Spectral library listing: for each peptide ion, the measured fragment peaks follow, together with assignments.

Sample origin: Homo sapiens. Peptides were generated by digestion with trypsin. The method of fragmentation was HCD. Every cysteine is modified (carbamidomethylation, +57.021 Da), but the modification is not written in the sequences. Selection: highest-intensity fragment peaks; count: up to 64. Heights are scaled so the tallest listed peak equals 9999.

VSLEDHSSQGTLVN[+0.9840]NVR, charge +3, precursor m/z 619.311
110.071 (int. 724) "immonium H"
159.113 (int. 3257) "a2"
173.128 (int. 1254)
175.120 (int. 2054) "y1"
185.164 (int. 511) "internal-LV-CO"
187.108 (int. 2761) "b2"
213.159 (int. 346) "internal-LV"
215.140 (int. 380) "internal-TL"
225.099 (int. 1432) "internal-HS"
253.094 (int. 1048) "internal-DH"
274.187 (int. 447) "y2"
282.181 (int. 574) "b3-H2O"
284.011 (int. 487)
294.952 (int. 485)
382.136 (int. 394) "internal-EDH"
388.231 (int. 4863) "y3"
428.231 (int. 373)
495.217 (int. 511) "internal-LEDH"
502.276 (int. 4299)
503.258 (int. 6469) "y4"
554.257 (int. 510)
555.264 (int. 623)
562.253 (int. 1265) "b11-H2O(2+)"
582.251 (int. 1315)
601.343 (int. 4890)
602.328 (int. 9999) "y5"
604.794 (int. 333)
605.297 (int. 432)
647.834 (int. 366) "y12-H2O(2+)"
648.322 (int. 417) "y12-NH3(2+)"
651.269 (int. 342)
656.834 (int. 1338) "y12(2+)"
663.303 (int. 418) "b6-H2O"
669.282 (int. 684)
705.340 (int. 540) "y13-H2O(2+)"
714.332 (int. 618)
714.436 (int. 1230)
714.854 (int. 511)
715.411 (int. 6176) "y6"
761.347 (int. 429)
769.875 (int. 687) "y14-H2O(2+)"
770.364 (int. 1306) "y14-NH3(2+)"
778.865 (int. 446) "y14(2+)"
797.338 (int. 558)
815.469 (int. 505)
816.459 (int. 497) "y7"
826.401 (int. 1317) "y15-H2O(2+)"
835.408 (int. 2624) "y15(2+)"
869.924 (int. 3376) "y16-H2O(2+)"
872.498 (int. 574)
873.482 (int. 3994) "y8"
878.927 (int. 4711) "y16(2+)"
965.434 (int. 441) "b9-H2O"
984.487 (int. 407)
1001.541 (int. 687) "y9"
1024.441 (int. 974)
1040.457 (int. 398) "b10"
1041.452 (int. 540)
1088.568 (int. 1843) "y10"
1123.498 (int. 1980) "b11-H2O"
1125.520 (int. 388)
1141.523 (int. 611) "b11"
1157.588 (int. 1229) "y11-H2O"
1175.615 (int. 2597) "y11"
Posterior probability: 95%